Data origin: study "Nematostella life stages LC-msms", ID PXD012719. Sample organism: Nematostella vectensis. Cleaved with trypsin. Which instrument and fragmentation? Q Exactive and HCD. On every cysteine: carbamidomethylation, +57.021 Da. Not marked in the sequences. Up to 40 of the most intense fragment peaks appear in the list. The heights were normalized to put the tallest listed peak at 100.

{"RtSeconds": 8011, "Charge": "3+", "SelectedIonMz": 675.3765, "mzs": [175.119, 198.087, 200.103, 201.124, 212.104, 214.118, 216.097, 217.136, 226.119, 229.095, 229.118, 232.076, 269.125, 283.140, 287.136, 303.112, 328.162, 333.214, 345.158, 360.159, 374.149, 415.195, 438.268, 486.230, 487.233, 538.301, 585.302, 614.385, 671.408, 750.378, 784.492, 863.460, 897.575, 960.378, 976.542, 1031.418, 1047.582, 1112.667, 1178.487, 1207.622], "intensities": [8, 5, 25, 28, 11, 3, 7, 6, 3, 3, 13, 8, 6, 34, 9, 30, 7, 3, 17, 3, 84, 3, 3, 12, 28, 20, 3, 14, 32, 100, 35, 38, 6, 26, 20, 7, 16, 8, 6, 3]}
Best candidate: [+43.0058]-GVSQAVNNVNTIIGPALVSK
Confidence: strong, 90%
Chemical formula: C87H150N26O29; Calculated monoisotopic mass: 2023.1062 Da; Bonds covered: 11 of 19; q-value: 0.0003; Neutral mass: 2023.108 Da
Matched peaks: {"b2": 200.103, "internal GPA": 226.119, "b3-18": 269.125, "b3": 287.136, "internal VNN": 328.162, "y3": 333.214, "b4": 415.195, "b5": 486.230, "b6": 585.302, "y6": 614.385, "y7": 671.408, "y8": 784.492, "y9": 897.575, "y11": 1112.667}